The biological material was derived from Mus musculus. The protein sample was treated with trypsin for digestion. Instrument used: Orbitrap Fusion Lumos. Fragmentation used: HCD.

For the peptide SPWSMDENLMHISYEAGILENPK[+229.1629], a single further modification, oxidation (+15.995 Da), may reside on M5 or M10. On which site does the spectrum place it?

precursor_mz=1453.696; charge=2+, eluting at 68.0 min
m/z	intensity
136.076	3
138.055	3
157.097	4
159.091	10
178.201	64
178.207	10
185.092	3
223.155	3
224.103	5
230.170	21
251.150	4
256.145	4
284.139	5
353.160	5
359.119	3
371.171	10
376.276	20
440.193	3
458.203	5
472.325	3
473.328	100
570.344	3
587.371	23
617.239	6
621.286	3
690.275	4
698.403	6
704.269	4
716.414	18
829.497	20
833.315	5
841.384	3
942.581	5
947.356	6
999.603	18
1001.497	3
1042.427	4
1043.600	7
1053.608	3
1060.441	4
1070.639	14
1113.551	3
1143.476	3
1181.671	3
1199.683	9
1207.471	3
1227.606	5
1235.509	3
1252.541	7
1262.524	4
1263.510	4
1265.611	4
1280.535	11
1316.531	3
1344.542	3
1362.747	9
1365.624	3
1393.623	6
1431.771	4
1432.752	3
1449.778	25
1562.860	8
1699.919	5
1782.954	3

Site: M10. Peptide: SPWSMDENLM[+15.9949]HISYEAGILENPK[+229.1629]. What is seen for b7 at 833.315, b8 at 947.356 and b9 at 1060.441 fits M10 and does not fit M5.

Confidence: 99%
Ion assignments: 376.276 y1, 473.328 y2, 587.371 y3, 716.414 y4, 829.497 y5, 942.581 y6, 999.603 y7, 1070.639 y8, 1199.683 y9, 1362.747 y10, 1449.778 y11, 1562.860 y12, 1699.919 y13, 185.092 b2, 371.171 b3, 458.203 b4, 704.269 b6, 833.315 b7, 947.356 b8, 1060.441 b9, 1207.471 b10, 1344.542 b11, 570.344 y3-NH3, 698.403 y4-H2O, 1053.608 y8-NH3, 1181.671 y9-H2O, 1431.771 y11-H2O, 1432.752 y11-NH3, 1782.954 y14-CH4SO, 353.160 b3-H2O, 440.193 b4-H2O, 1042.427 b9-H2O, 1143.476 b10-CH4SO, 1280.535 b11-CH4SO, 1393.623 b12-CH4SO, 157.097 a2, 1316.531 a11, 223.155 internal-HI-CO, 251.150 internal-HI, 256.145 internal-PW-CO, 284.139 internal-PW, 359.119 internal-DEN, 617.239 internal-PWSMD, 136.076 Imm-Y, 159.091 Imm-W, 230.170 intact tag